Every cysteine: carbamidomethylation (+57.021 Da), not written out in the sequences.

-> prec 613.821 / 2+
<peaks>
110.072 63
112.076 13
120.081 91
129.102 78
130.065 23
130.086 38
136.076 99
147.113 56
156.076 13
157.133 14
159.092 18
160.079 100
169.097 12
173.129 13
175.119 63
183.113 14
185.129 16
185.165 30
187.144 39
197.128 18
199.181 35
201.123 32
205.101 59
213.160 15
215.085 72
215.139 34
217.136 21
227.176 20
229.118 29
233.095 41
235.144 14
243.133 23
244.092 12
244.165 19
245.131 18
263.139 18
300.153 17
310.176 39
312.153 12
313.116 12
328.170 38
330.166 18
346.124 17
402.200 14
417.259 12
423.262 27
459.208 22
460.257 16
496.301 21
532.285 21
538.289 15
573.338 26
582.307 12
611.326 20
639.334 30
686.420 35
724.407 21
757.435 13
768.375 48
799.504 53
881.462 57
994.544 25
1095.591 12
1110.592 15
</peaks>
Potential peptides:
- MTLLETDLYK (confident)
Modified residues: none
Chemical formula: C55H91N11O18S
Monoisotopic mass: 1225.6264 Da
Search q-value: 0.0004
Order taken from the database: none
Identified fragments: 147.113 = y1+; 310.176 = y2+; 423.262 = y3+; 538.289 = y4+; 639.334 = y5+; 768.375 = y6+; 881.462 = y7+; 994.544 = y8+; 1095.591 = y9+; 233.095 = b2+; 129.102 = y1-H2O+; 130.086 = y1-NH3+; 215.085 = b2-H2O+; 328.170 = b3-H2O+; 205.101 = a2+; 312.153 = internal TDL-H2O; 330.166 = internal TDL; 346.124 = internal ETD; 459.208 = internal LETD; 136.076 = imm. Y

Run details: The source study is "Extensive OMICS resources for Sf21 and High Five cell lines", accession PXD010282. The study covers Spodoptera frugiperda and Trichoplusia ni. Sample conditions: strain: Sf21; material: cells; extract: tryptic peptides, high pH reversed-phase prefractionated; method: MaxQuant Andromeda peak list, HCD FTMS. Protein digestion was performed with trypsin. Fragments with a clear isotope pattern were recalculated as singly charged ions.